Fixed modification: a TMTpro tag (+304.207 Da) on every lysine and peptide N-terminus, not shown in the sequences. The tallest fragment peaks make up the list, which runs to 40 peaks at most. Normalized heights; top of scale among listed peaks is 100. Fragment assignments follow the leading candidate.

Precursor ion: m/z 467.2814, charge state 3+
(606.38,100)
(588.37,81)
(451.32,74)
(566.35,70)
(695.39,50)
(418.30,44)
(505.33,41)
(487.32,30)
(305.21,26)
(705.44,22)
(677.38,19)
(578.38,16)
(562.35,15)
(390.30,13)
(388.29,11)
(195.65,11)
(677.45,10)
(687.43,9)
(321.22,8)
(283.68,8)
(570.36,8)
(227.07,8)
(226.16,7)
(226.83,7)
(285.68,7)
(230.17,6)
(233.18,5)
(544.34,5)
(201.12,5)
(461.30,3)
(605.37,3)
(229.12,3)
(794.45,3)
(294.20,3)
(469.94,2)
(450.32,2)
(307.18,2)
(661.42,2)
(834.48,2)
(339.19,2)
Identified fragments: TV internal 201.12, y_1 2+ 226.16, VE internal 229.12, y_2 2+ 283.68, intact tag 305.21, y_3-H2O 2+ 339.19, a_1 390.30, b_1 418.30, y_1 451.32, b_2-H2O 487.32, b_2 505.33, y_2 566.35, a_3 578.38, b_3-H2O 588.37, b_3 606.38, y_3-H2O 677.38, a_4 677.45, b_4-H2O 687.43, y_3 695.39, b_4 705.44, y_4 794.45, b_5 834.48
Candidates, best first: {"ISTVEDK": "very high, 98%"}
Molecular formula: C49[13C]14H108N10[15N]4O20 | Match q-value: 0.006 | Protein: 2-methylcitrate dehydratase (Bd2500, Q6MKA6) | Position in protein: 386-392 | Taxon: Bdellovibrio bacteriovorus

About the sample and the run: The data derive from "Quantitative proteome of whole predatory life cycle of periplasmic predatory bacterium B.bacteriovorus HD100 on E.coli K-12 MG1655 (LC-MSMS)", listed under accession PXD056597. Sample organism: Bdellovibrio bacteriovorus HD100. Sample details: strain: HD100 and K-12 MG1655; material: cell pellet; genotype: wild type; medium: Ca/HEPES buffer. The enzyme used for digestion was trypsin. These spectra were measured on Orbitrap Fusion Lumos.